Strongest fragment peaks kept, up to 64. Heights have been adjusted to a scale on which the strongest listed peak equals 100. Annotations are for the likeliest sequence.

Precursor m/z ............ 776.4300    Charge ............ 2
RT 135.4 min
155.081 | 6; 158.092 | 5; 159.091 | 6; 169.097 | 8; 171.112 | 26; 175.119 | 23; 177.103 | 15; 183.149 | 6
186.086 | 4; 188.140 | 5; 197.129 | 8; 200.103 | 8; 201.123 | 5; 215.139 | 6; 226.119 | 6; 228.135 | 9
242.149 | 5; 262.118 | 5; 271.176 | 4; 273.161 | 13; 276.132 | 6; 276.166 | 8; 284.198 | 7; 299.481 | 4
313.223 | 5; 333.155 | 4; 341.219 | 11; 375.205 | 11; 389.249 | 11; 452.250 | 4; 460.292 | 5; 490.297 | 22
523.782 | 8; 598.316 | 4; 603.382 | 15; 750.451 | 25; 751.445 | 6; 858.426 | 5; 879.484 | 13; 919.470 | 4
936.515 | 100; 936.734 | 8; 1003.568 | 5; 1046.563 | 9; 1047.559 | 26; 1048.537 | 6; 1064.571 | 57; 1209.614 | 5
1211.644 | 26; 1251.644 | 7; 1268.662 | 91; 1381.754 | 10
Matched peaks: {"y1": 175.119, "y2": 276.166, "y3": 389.249, "y4": 490.297, "y5": 603.382, "y6": 750.451, "y7": 879.484, "y8": 936.515, "y9": 1064.571, "y10": 1211.644, "y11": 1268.662, "y12": 1381.754, "b2": 171.112, "b3": 284.198, "b4": 341.219, "y1-NH3": 158.092, "y9-H2O": 1046.563, "y9-NH3": 1047.559, "y9-H2O++": 523.782, "y11-NH3": 1251.644, "a4": 313.223, "internal-QG": 186.086, "internal-LT-H2O": 197.129, "internal-LT": 215.139, "internal-FQ": 276.132, "internal-GFQ": 333.155}
Sequences that fit: {"GLIGFQGEFLTLTR": "high, 99%"}
Modified residues: none; Molecular formula: C72H114N18O20; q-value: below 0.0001; Protein match: Large ribosomal subunit assembly factor BipA (bipA, Q1LLS3); Protein's organism: Cupriavidus metallidurans; Observed mass: 1550.845 Da; Residues the ladder does not order: G1-L2

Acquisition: Source organism: Cupriavidus metallidurans CH34. Experimental condition: medium: Tris-buffered mineral salt medium with sodium gluconate. The proteins were cleaved with trypsin. Note that the data were acquired on Orbitrap Exploris 480 with HCD fragmentation.